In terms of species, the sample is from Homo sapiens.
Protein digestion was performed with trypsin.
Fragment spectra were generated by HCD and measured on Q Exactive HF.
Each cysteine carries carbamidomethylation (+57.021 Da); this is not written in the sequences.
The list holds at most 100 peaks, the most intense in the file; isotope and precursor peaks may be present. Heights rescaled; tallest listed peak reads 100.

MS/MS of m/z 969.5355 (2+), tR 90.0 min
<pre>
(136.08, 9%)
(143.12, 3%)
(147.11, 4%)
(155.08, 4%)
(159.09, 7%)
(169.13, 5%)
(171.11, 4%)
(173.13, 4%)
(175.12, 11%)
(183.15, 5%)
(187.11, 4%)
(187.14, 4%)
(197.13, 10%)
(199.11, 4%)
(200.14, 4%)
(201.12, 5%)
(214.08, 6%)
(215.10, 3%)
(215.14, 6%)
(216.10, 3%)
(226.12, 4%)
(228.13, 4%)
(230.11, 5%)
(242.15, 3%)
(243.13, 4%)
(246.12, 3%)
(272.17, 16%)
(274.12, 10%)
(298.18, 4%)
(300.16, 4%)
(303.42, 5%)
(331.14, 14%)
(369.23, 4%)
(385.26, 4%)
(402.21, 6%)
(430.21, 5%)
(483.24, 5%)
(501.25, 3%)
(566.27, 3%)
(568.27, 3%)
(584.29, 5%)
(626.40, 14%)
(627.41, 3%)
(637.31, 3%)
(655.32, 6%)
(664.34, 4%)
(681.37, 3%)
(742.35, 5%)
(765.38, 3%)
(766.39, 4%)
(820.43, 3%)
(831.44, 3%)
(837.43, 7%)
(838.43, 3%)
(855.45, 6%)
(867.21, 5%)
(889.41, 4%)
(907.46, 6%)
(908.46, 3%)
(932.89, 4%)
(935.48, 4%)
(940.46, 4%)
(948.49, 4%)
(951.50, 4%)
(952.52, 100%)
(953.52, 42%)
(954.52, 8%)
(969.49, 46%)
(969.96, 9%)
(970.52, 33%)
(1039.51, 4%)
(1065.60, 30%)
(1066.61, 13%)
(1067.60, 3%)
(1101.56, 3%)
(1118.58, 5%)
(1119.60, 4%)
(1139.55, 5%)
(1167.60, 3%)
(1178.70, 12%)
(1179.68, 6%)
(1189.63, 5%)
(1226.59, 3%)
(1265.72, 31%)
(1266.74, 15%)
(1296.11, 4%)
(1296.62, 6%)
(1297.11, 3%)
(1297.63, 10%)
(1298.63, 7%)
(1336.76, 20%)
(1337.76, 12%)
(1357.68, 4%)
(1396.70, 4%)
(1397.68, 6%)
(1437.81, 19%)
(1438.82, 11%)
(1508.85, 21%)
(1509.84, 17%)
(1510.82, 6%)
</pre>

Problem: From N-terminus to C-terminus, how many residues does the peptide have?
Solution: 18 amino acid residues.

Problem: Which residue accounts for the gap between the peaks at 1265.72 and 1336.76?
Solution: The spacing comes out at 71.04. That corresponds to alanine (A), residue mass 71.04.

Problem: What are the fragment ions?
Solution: 143.12 [internal VA-CO]; 159.09 [imm(W)]; 171.11 [internal VA]; 173.13 [internal SL-CO]; 175.12 [y1]; 201.12 [internal SL]; 228.13 [internal GVA]; 242.15 [internal QL]; 246.12 [a2]; 272.17 [y2]; 274.12 [b2]; 331.14 [b3]; 385.26 [y3]; 402.21 [a4]; 430.21 [b4]; 483.24 [b5-H2O]; 501.25 [b5]; 568.27 [internal PNDQL]; 584.29 [b6-H2O]; 626.40 [y5]; 627.41 [y5 iso1]; 655.32 [b7-H2O]; 742.35 [b8-H2O]; 855.45 [b9-H2O]; 952.52 [y8]; 953.52 [y8 iso1]; 954.52 [y8 iso2]; 1065.60 [y9]; 1066.61 [y9 iso1]; 1265.72 [y11]; 1336.76 [y12]; 1337.76 [y12 iso1]; 1437.81 [y13]; 1508.85 [y14]; 1509.84 [y14 iso1]

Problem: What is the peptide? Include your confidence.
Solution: SWGVATASLIPNDQLLPR - high, 99%

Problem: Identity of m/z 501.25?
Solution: The peak at m/z 501.25 is the ion b5, which here means the first 5 residues (SWGVA), charge 1+.

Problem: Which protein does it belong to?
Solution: Caprin-2 (CAPRIN2, Q6IMN6), residues 569 to 586.

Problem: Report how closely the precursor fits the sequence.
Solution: The error is +10.0 ppm relative to the theoretical m/z of 969.5258.